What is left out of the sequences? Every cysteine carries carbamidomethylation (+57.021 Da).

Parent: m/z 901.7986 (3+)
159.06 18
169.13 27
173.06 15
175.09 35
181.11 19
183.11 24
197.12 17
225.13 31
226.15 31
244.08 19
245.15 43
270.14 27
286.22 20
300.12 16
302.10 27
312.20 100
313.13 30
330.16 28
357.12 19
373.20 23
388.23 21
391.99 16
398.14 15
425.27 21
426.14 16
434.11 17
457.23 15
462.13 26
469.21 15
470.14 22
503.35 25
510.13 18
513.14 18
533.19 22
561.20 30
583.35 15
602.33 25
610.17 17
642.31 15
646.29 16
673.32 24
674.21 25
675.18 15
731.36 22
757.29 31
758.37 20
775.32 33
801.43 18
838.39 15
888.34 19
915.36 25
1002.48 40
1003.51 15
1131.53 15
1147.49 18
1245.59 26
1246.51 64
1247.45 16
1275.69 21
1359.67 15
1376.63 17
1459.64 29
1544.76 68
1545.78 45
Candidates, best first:
#1 SAIPM[Oxidation]GCVLTLPATGSESNAGAVISRK: 90%
Mods: oxidation on M5
Calculated mass: 2702.3731 Da
Bonds covered: 11 of 26
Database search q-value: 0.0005
Precursor neutral mass: 2702.374 Da
Stretches of unproven order: S1-A2, I3-L11, P12-A13, G15-S16, A20-G21, I24-K27
Peak annotations:
y16+	1544.76
y16+ iso1	1545.78
y10+	1002.48
y9+	915.36
y4+	503.35
y5+	602.33
y6+	673.32
y3-NH3+	373.20
y13+	1275.69
a3+	244.08
b2+	159.06
y8+	801.43
y14+	1376.63
y10+ iso1	1003.51
y11+	1131.53

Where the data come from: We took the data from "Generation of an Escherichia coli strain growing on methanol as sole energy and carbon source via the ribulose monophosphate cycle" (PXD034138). Source organism: Escherichia coli. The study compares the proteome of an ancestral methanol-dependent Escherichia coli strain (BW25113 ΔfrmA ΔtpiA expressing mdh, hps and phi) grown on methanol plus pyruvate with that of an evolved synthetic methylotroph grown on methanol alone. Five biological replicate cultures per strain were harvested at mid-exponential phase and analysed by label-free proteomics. Conditions of this sample: material: cells. Protease: trypsin. The data come from Orbitrap Fusion Lumos. Fragment masses are of low resolution, good to about 0.5 m/z.